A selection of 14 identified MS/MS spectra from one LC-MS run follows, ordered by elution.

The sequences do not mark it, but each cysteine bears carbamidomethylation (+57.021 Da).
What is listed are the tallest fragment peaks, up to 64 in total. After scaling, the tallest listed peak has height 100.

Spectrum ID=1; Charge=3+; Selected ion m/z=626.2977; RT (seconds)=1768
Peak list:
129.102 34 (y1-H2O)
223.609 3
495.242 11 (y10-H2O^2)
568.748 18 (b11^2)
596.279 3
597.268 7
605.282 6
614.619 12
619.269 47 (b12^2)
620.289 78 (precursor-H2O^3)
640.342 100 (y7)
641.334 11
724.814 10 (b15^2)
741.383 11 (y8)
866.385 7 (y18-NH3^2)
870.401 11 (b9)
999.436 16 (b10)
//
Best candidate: KGPQTGEGDEHTPGGPGQK - 90%
Share of listed intensity explained: 89%
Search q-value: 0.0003
Protein match: Ubiquinol oxidase subunit I, cyanide insensitive (cioA, Q88E17)
Neutral mass: 1875.871 Da

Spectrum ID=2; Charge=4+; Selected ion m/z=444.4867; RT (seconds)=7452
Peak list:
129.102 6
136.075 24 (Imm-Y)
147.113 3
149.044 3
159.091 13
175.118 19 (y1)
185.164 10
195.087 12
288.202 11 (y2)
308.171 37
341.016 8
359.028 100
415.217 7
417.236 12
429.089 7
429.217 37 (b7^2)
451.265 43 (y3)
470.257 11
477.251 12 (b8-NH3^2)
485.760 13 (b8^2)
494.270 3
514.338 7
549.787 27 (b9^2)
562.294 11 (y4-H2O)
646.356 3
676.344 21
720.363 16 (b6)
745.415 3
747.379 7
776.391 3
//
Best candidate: ARTYLDHLQPEYLR - 99%
Share of listed intensity explained: 44%
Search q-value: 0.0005
Protein match: Methionine--tRNA ligase (metG, Q88NV7)
Neutral mass: 1773.918 Da

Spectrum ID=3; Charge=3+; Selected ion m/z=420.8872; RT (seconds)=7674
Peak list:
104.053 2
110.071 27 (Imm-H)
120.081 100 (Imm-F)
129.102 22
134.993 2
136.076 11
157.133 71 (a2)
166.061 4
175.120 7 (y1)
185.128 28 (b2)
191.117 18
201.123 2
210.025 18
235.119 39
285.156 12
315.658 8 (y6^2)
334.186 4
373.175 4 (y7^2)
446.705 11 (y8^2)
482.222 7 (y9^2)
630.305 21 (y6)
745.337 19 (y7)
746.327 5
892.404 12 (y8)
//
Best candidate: AIIAFDGGFHGR - 99%
Share of listed intensity explained: 70%
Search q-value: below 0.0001
Protein match: 2-aminoadipate transaminase (PP_4108, Q88FI7)
Neutral mass: 1259.640 Da

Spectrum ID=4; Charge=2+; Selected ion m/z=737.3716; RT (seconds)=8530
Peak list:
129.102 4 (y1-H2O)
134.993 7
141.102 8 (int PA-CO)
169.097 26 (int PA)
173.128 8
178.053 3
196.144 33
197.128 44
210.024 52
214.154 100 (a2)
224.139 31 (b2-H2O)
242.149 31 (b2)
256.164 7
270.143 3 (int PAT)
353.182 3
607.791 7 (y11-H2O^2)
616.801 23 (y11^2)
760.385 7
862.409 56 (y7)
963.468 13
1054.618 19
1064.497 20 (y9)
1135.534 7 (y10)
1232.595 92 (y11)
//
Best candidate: QLPATTPWMTEAK - 90%
Share of listed intensity explained: 68%
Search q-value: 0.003
Protein match: RNA polymerase sigma-54 factor (rpoN, P0A171)
Neutral mass: 1472.729 Da

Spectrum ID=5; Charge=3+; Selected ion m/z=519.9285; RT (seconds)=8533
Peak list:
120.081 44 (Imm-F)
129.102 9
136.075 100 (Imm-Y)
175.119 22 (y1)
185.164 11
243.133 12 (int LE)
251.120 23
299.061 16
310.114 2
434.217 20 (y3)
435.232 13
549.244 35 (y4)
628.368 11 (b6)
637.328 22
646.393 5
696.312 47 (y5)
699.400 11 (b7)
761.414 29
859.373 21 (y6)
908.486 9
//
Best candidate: GTKLEVAYFDQMR - 99%
Share of listed intensity explained: 70%
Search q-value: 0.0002
Protein match: ATP-binding protein Uup (uup, Q88L06)
Neutral mass: 1556.764 Da

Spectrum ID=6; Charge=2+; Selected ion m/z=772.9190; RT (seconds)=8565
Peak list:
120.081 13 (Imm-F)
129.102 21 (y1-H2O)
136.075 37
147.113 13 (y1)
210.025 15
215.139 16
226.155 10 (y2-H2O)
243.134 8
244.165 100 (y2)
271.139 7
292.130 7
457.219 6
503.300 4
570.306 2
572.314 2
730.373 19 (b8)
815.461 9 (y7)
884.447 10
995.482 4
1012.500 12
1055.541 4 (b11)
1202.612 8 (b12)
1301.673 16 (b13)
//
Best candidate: DAGSATKVPDLFVPK - 90%
Share of listed intensity explained: 62%
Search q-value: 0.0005
Protein match: Electron transfer flavoprotein-ubiquinone oxidoreductase (PP_4203, Q88F95)
Neutral mass: 1543.823 Da

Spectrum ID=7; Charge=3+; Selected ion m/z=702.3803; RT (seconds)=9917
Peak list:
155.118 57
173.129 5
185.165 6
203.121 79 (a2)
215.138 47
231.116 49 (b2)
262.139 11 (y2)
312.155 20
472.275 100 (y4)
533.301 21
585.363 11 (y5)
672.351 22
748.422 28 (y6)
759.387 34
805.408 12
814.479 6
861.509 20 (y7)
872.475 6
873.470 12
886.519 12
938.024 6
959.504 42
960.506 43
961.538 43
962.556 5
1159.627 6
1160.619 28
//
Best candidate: VMVATKDGQSNLLYLPLDK - 90%
Share of listed intensity explained: 41%
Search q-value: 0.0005
Protein match: Protein HflK (hflK, Q88DD5)
Neutral mass: 2104.119 Da
Probable co-eluting peptide: ELSLSLSPEALDK/2 at m/z 701.38, with y6 672.351, y7 759.387, y8 872.475, y9 959.504

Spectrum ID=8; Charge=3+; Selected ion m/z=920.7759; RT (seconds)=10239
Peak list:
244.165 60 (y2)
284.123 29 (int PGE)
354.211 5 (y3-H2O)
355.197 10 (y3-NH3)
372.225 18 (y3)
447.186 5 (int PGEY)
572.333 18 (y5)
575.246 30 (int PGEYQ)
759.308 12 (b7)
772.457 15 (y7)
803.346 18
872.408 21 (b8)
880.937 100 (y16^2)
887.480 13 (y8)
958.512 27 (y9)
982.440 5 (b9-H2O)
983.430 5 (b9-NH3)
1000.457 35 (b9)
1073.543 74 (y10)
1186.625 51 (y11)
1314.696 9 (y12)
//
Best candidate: ASLDDQELQPGEYQLDADSLTVQPK - 99%
Share of listed intensity explained: 97%
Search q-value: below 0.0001
Protein match: Aminopeptidase N (pepN, Q88LB8)
Neutral mass: 2759.306 Da

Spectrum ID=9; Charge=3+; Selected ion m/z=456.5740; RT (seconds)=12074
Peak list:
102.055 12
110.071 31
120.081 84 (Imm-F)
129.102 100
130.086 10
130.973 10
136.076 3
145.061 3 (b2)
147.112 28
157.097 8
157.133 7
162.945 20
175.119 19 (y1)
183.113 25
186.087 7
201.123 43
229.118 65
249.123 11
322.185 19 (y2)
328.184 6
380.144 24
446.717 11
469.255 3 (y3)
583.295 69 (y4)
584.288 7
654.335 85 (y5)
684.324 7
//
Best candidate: SGQSVAALANFFR - 99%
Share of listed intensity explained: 39%
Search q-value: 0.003
Protein match: Peptidyl-tRNA hydrolase (pth, Q88PX8)
Neutral mass: 1366.700 Da

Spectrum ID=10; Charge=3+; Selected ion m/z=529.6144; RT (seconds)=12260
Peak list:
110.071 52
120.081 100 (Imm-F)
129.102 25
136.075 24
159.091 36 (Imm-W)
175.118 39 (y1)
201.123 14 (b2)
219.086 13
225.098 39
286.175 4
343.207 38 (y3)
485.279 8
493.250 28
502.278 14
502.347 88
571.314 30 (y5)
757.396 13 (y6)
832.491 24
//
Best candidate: LSNTPAVFWLDPAR - 90%
Share of listed intensity explained: 46%
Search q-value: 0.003
Protein match: Isocitrate dehydrogenase [NADP] (idh, Q88FS1)
Neutral mass: 1585.821 Da

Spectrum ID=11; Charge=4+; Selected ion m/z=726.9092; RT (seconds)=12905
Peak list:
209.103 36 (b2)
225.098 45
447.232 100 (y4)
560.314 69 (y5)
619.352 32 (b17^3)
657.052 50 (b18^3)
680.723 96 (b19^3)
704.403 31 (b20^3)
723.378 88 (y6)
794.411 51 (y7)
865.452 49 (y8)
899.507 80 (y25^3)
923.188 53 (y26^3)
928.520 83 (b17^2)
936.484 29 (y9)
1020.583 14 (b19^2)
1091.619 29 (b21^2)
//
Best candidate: HAVSLRPAVINDRDLVVIAAAYLGNTR - 90%
Share of listed intensity explained: 95%
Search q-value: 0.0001
Protein match: Pantothenate synthetase (panC, Q88DW8)
Neutral mass: 2903.608 Da

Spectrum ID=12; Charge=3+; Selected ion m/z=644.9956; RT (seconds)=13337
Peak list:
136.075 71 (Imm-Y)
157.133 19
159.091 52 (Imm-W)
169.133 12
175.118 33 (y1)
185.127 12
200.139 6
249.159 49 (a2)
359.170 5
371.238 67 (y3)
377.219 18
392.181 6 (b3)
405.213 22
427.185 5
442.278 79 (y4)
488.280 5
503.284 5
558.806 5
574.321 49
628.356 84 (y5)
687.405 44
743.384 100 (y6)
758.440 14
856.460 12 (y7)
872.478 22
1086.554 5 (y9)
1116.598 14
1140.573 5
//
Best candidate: YIDVNLEETLDWAPVR - 99%
Share of listed intensity explained: 68%
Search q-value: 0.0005
Protein match: Ribonucleoside-diphosphate reductase (nrdA, Q88NM8)
Neutral mass: 1931.965 Da

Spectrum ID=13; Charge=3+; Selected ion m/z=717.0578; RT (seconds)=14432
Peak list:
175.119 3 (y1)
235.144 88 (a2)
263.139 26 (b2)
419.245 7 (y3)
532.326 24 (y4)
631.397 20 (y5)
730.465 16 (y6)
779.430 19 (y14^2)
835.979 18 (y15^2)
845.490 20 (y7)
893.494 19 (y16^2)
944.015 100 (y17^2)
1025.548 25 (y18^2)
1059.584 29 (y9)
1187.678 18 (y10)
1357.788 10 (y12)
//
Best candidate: VYTDLAEGLKDVDVVIMLR - 99%
Share of listed intensity explained: 100%
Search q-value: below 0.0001
Protein match: Aspartate carbamoyltransferase catalytic subunit (pyrB, Q88D30)
Neutral mass: 2148.152 Da

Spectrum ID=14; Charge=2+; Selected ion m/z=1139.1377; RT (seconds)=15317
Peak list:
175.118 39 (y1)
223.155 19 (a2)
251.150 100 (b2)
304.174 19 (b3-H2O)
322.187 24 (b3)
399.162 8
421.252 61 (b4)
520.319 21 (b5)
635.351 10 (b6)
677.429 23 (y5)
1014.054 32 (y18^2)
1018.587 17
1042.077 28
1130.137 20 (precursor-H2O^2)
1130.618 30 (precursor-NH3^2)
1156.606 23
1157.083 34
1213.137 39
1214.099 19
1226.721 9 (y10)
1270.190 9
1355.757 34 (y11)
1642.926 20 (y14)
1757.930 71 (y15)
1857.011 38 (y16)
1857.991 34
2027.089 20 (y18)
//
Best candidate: HLAVVDSSIEAHLLDLLIYR - 90%
Share of listed intensity explained: 74%
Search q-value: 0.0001
Protein match: Carboxynorspermidine/carboxyspermidine decarboxylase (nspC, Q88IS0)
Neutral mass: 2276.261 Da

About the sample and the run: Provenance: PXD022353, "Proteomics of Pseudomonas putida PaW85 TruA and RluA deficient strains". The sample comes from Pseudomonas putida KT2440. Recorded for this sample: strain: PaW85 (KT2440 isogenic); material: whole cells; genotype: wild type; medium: M9 glucose + casamino acids; time: mid-log phase. Proteolysis was carried out with trypsin. Tandem mass spectra were obtained on LTQ Orbitrap XL.